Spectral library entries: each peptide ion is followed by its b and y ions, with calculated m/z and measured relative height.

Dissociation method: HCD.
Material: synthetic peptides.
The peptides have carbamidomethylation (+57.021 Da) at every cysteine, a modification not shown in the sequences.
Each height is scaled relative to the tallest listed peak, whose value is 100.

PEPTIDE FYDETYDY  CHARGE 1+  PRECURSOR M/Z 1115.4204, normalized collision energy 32
182.0812:8.0 y1
297.1081:23.0 y2
311.1390:56.0 b2
426.1660:100.0 b3
460.1714:5.0 y3
555.2086:11.0 b4
561.2191:2.0 y4
656.2562:7.0 b5
690.2617:1.0 y5

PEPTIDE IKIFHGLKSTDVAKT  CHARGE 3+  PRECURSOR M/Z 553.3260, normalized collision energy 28
120.0655:12.0 y1
242.1863:24.0 b2
248.1605:18.0 y2
319.1976:5.0 y3
320.2025:1.0 b5^2
355.2704:8.0 b3
418.2660:9.0 y4
425.2375:3.0 y8^2
469.3027:7.0 b8^2
502.3388:2.0 b4
510.2902:10.0 y10^2
512.8187:2.0 b9^2
533.2930:3.0 y5
563.3426:2.0 b10^2
578.8196:17.0 y11^2
620.8561:15.0 b11^2
634.3406:3.0 y6
639.3977:6.0 b5
652.3539:25.0 y12^2
670.3903:13.0 b12^2
696.4191:5.0 b6
705.9088:42.0 b13^2
708.8959:100.0 y13^2
721.3727:8.0 y7
769.9563:6.0 b14^2
772.9434:27.0 y14^2
809.5032:5.0 b7
849.4677:3.0 y8
1019.5732:4.0 y10

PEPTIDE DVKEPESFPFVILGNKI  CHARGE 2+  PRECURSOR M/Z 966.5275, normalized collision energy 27
260.1969:5.0 y2
343.1976:20.0 b3
431.2613:18.0 y4
472.2402:100.0 b4
544.3453:23.0 y5
638.3164:4.0 b11^2
657.4294:14.0 y6
730.9110:11.0 y13^2
785.3676:6.0 b7
859.4798:46.0 y15^2
900.9802:7.0 b16^2
909.0140:35.0 y16^2
932.4360:13.0 b8
1000.6190:31.0 y9
1147.6874:5.0 y10
1234.7194:7.0 y11
1275.6256:7.0 b11
1460.8148:54.0 y13

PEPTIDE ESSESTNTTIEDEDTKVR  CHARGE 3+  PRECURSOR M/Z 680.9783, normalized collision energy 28
175.1190:4.0 y1
217.0819:26.0 b2
252.1686:2.0 y4^2
274.1874:3.0 y2
304.1139:6.0 b3
374.2034:2.0 y6^2
402.2823:2.0 y3
431.7169:5.0 y7^2
433.1565:2.0 b4
496.2382:10.0 y8^2
503.3300:5.0 y4
552.7802:10.0 y9^2
603.3041:30.0 y10^2
618.3569:4.0 y5
653.8279:22.0 y11^2
710.8494:34.0 y12^2
747.3995:7.0 y6
761.3732:47.0 y13^2
804.8892:100.0 y14^2
862.4265:12.0 y7
869.4105:18.0 y15^2
912.9265:34.0 y16^2
956.4425:7.0 y17^2
991.4691:23.0 y8
1104.5531:10.0 y9
1205.6008:7.0 y10
1306.6486:3.0 y11

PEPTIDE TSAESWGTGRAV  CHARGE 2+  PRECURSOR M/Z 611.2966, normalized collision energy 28
118.0863:3.0 y1
189.0870:19.0 b2
189.1234:3.0 y2
260.1241:10.0 b3
345.2245:3.0 y3
373.7008:2.0 y7^2
389.1667:14.0 b4
402.2459:17.0 y4
417.2169:3.0 y8^2
476.1987:8.0 b5
503.2936:16.0 y5
517.2567:6.0 y10^2
552.7571:10.0 b11^2
560.3151:100.0 y6
560.7727:2.0 y11^2
662.2780:3.0 b6
746.3944:58.0 y7
833.4265:84.0 y8
962.4690:35.0 y9
1033.5061:39.0 y10
1104.5068:2.0 b11
1120.5382:5.0 y11

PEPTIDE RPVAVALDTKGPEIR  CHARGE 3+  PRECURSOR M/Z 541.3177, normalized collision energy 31
175.1190:7.0 y1
257.6528:2.0 y4^2
286.1635:2.0 y5^2
288.2030:24.0 y2
297.6897:4.0 b6^2
350.2110:13.0 y6^2
353.2296:2.0 b3
354.2318:2.0 b7^2
400.7349:47.0 y7^2
411.7452:3.0 b8^2
417.2456:1.0 y3
424.2667:5.0 b4
458.2484:6.0 y8^2
462.2691:2.0 b9^2
514.2984:18.0 y4
514.7904:3.0 y9^2
523.3351:14.0 b5
526.3166:2.0 b10^2
550.3090:2.0 y10^2
554.8273:8.0 b11^2
571.3198:100.0 y5
594.3722:26.0 b6
667.8750:8.0 b13^2
699.4148:12.0 y6
707.4563:12.0 b7
733.4223:3.0 y14^2
800.4625:7.0 y7
822.4832:52.0 b8
915.4894:9.0 y8
923.5309:15.0 b9
1028.5735:2.0 y9

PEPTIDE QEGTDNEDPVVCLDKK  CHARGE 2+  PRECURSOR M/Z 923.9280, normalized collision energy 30
147.1128:6.0 y1
258.1085:11.0 b2
275.2078:25.0 y2
315.1299:2.0 b3
390.2347:11.0 y3
479.7731:2.0 y8^2
503.3188:10.0 y4
531.2045:1.0 b5
658.8294:5.0 y11^2
663.3494:45.0 y5
716.3428:2.0 y12^2
762.4178:24.0 y6
795.3774:10.0 y14^2
850.8752:4.0 b15^2
859.8987:1.0 y15^2
861.4863:2.0 y7
889.3170:6.0 b8
958.5390:100.0 y8
1073.5659:25.0 y9
1316.6515:13.0 y11
1431.6785:5.0 y12
1589.7476:8.0 y14